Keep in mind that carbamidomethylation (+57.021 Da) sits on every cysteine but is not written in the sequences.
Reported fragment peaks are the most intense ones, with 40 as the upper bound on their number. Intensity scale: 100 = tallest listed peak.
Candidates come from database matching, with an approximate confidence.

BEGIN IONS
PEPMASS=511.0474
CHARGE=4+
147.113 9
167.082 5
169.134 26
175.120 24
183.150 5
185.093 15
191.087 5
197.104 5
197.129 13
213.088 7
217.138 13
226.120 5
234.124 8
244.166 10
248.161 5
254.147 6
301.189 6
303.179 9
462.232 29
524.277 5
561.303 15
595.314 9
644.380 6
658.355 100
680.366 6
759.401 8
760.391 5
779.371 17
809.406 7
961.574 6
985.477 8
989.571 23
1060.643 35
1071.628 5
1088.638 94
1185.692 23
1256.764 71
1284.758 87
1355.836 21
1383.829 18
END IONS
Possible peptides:
  GRPVRPGTPAVPVVPVTADR | 0.90
PTMs: none | Calculated mass: 2040.1592 Da | Error: +0.6 ppm | Matched intensity: 76% | Cleavages seen: 8 of 19 | Protein match: Acetyltransferase (GNAT) family protein (SRIMR7_06550, A0ABY3YWB4) | Protein's organism: Streptomyces rimosus
Ion assignments: internal PV-CO = 169.134, y1 = 175.120, b2-NH3 = 197.104, internal PV = 197.129, y4 = 462.232, y5 = 561.303, y6 = 658.355, a10 = 961.574, b10 = 989.571, a11 = 1060.643, b11 = 1088.638, b12 = 1185.692, a13 = 1256.764, b13 = 1284.758, a14 = 1355.836, b14 = 1383.829

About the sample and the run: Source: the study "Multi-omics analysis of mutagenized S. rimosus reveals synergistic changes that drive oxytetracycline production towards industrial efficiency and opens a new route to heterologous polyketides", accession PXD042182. organism=Streptomyces rimosus subsp. rimosus. Sample details: material: cells. Digestion enzyme: trypsin. Data were collected on Q Exactive HF. Processing: isotope clusters collapsed and converted to charge 1; other peaks left as measured.